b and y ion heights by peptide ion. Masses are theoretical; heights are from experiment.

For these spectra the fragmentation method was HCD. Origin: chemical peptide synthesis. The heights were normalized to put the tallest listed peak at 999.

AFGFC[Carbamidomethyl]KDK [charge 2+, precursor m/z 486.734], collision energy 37
mz:147.1128 int:140 = y1 / mz:219.1128 int:230 = b2 / mz:262.1397 int:190 = y2 / mz:275.6363 int:10 = y4^2+ / mz:276.1343 int:120 = b3 / mz:349.1705 int:80 = y5^2+
mz:377.6812 int:150 = y6^2+ / mz:390.2347 int:250 = y3 / mz:451.2155 int:200 = y7^2+ / mz:550.2654 int:480 = y4 / mz:697.3338 int:170 = y5 / mz:754.3552 int:999 = y6
mz:901.4236 int:70 = y7

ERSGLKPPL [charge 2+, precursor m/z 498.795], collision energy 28
mz:229.1547 int:170 = y2 / mz:286.1510 int:20 = b2 / mz:326.2074 int:949 = y3 / mz:384.7218 int:410 = b7^2+ / mz:433.2481 int:150 = b8^2+ / mz:434.2742 int:100 = y8^2+
mz:454.3024 int:20 = y4 / mz:543.2885 int:70 = b5 / mz:671.3835 int:999 = b6 / mz:711.4399 int:20 = y7 / mz:768.4363 int:40 = b7

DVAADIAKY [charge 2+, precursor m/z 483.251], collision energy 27
mz:182.0812 int:70 = y1 / mz:215.1026 int:480 = b2 / mz:286.1397 int:160 = b3 / mz:310.1761 int:170 = y2 / mz:357.1768 int:30 = b4 / mz:376.2029 int:10 = y7^2+
mz:381.2133 int:120 = y3 / mz:472.2038 int:40 = b5 / mz:494.2973 int:80 = y4 / mz:585.2878 int:20 = b6 / mz:609.3243 int:180 = y5 / mz:656.3250 int:20 = b7
mz:680.3614 int:260 = y6 / mz:751.3985 int:999 = y7

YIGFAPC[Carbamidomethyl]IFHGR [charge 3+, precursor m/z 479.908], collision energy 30
mz:175.1190 int:20 = y1 / mz:232.1404 int:60 = y2 / mz:277.1547 int:80 = b2 / mz:334.1761 int:20 = b3 / mz:369.1993 int:90 = y3 / mz:395.1949 int:50 = y6^2+
mz:443.7213 int:999 = y7^2+ / mz:479.2398 int:270 = y8^2+ / mz:516.2678 int:190 = y4 / mz:581.2847 int:80 = y10^2+ / mz:629.3518 int:160 = y5 / mz:789.3824 int:170 = y6
mz:886.4352 int:609 = y7 / mz:957.4724 int:80 = y8

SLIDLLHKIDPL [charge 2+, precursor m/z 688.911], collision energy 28
mz:132.1019 int:10 = y1 / mz:201.1234 int:519 = b2 / mz:229.1547 int:999 = y2 / mz:314.2074 int:130 = b3 / mz:344.1816 int:190 = y3 / mz:418.2554 int:10 = y7^2+
mz:429.2344 int:180 = b4 / mz:474.7975 int:30 = y8^2+ / mz:532.3110 int:130 = y9^2+ / mz:542.3184 int:110 = b5 / mz:574.8373 int:180 = b10^2+ / mz:585.3607 int:110 = y5
mz:588.8530 int:190 = y10^2+ / mz:623.3637 int:80 = b11^2+ / mz:645.3950 int:60 = y11^2+ / mz:655.4025 int:40 = b6 / mz:722.4196 int:250 = y6 / mz:792.4614 int:70 = b7
mz:920.5564 int:60 = b8 / mz:948.5877 int:80 = y8 / mz:1033.6405 int:100 = b9 / mz:1063.6146 int:130 = y9 / mz:1148.6674 int:380 = b10 / mz:1176.6987 int:50 = y10

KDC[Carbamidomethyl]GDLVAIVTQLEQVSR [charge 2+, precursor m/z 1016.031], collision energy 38
mz:175.1190 int:190 = y1 / mz:244.1292 int:150 = b2 / mz:262.1510 int:80 = y2 / mz:361.2194 int:50 = y3 / mz:404.1598 int:40 = b3 / mz:461.1813 int:50 = b4
mz:489.2780 int:190 = y4 / mz:576.2083 int:300 = b5 / mz:618.3206 int:100 = y5 / mz:689.2923 int:130 = b6 / mz:731.4046 int:110 = y6 / mz:788.3607 int:80 = b7
mz:960.5109 int:400 = y8 / mz:972.4819 int:60 = b9 / mz:1059.5793 int:549 = y9 / mz:1172.6633 int:440 = y10 / mz:1243.7004 int:999 = y11 / mz:1342.7689 int:360 = y12
mz:1455.8529 int:180 = y13 / mz:1570.8799 int:50 = y14 / mz:1627.9014 int:100 = y15 / mz:1902.9590 int:30 = y17

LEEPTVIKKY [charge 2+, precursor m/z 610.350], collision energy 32
mz:182.0812 int:480 = y1 / mz:243.1339 int:999 = b2 / mz:310.1761 int:270 = y2 / mz:372.1765 int:110 = b3 / mz:424.7657 int:280 = y7^2+ / mz:438.2711 int:230 = y3
mz:551.3552 int:190 = y4 / mz:650.4236 int:80 = y5 / mz:669.3454 int:50 = b6 / mz:848.5240 int:589 = y7 / mz:977.5666 int:230 = y8 / mz:1106.6093 int:150 = y9

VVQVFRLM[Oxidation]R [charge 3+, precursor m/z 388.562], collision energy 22
mz:199.1441 int:100 = b2 / mz:327.2027 int:10 = b3 / mz:369.7076 int:30 = y5^2+ / mz:419.2418 int:110 = y6^2+ / mz:483.2711 int:999 = y7^2+ / mz:532.8053 int:320 = y8^2+

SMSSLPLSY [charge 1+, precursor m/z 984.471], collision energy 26
mz:219.0798 int:20 = b2 / mz:269.1132 int:50 = y2 / mz:306.1118 int:20 = b3 / mz:382.1973 int:10 = y3 / mz:393.1439 int:30 = b4 / mz:479.2500 int:999 = y4
mz:506.2279 int:70 = b5 / mz:592.3341 int:50 = y5 / mz:603.2807 int:30 = b6 / mz:716.3647 int:30 = b7 / mz:803.3968 int:30 = b8

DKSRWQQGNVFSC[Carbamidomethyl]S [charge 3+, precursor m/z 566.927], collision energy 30
mz:106.0499 int:290 = y1 / mz:244.1292 int:20 = b2 / mz:266.0805 int:480 = y2 / mz:353.1125 int:110 = y3 / mz:465.2330 int:40 = b7^2+ / mz:487.2623 int:20 = b4
mz:493.7438 int:60 = b8^2+ / mz:550.7653 int:549 = b9^2+ / mz:600.2994 int:999 = b10^2+ / mz:673.3416 int:30 = b5 / mz:673.8336 int:300 = b11^2+ / mz:717.3497 int:210 = b12^2+
mz:797.3650 int:40 = b13^2+ / mz:801.4002 int:60 = b6 / mz:929.4588 int:60 = b7 / mz:986.4802 int:20 = b8 / mz:1100.5232 int:40 = b9 / mz:1199.5916 int:30 = b10